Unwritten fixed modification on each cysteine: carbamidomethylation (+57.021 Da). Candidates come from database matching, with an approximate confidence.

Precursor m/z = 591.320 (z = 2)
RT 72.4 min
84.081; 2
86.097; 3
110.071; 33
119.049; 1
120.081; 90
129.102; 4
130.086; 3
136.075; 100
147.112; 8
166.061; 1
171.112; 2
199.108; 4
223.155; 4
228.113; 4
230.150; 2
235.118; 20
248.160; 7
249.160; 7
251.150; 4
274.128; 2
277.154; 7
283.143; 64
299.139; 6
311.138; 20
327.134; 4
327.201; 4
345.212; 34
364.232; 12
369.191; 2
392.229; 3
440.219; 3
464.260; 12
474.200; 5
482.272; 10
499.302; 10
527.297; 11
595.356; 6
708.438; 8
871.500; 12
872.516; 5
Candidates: {"FYYLIHPTK": "99%"}
Modified residues: none
Elemental formula: C60H84N12O13
Matched intensity: 95%
Backbone bonds with an ion: 7 of 8
Source protein: Hyaluronan and proteoglycan link protein 1 (HAPLN1, P10915)
Protein positions: 261-269
Organism: Homo sapiens
Residues whose order the peaks leave open: F1-Y2
Marked peaks: 147.11 y_1; 248.16 y_2; 345.21 y_3; 482.27 y_4; 595.36 y_5; 708.44 y_6; 871.50 y_7; 311.14 b_2; 474.20 b_3; 129.10 y_1-H2O; 130.09 y_1-NH3; 230.15 y_2-H2O; 327.20 y_3-H2O; 464.26 y_4-H2O; 283.14 a_2; 171.11 internal-PT-CO; 199.11 internal-PT; 223.16 internal-IH-CO; 235.12 internal-HP; 249.16 internal-YL-CO; 251.15 internal-IH; 277.15 internal-YL; 299.14 internal-YY-CO; 327.13 internal-YY; 364.23 internal-LIH; 440.22 internal-YYL; 527.30 internal-YLIH; 84.08 imm(K-NH3); 86.10 imm(L/I); 110.07 imm(H); 120.08 imm(F); 136.08 imm(Y)

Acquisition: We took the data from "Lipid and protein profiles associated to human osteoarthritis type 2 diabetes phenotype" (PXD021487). Sample origin: Homo sapiens. Human articular cartilage from osteoarthritis patients with or without type 2 diabetes was profiled to find protein (and lipid) differences linked to the metabolic osteoarthritis/diabetes phenotype. The proteomic part uses label-free shotgun LC-MS/MS of cartilage digests. Cartilage proteins digested with trypsin; peptides trapped and separated on a PepMap C18 nano column (180 min acetonitrile gradient), Q Exactive positive mode DDA top-10; label-free quantification in Proteome Discoverer 2.2. Recorded for this sample: material: cartilage tissue; clinical group: osteoarthritis; extract: tryptic peptide digest. The protease here was trypsin. Instrument: Q Exactive (fragmentation by HCD).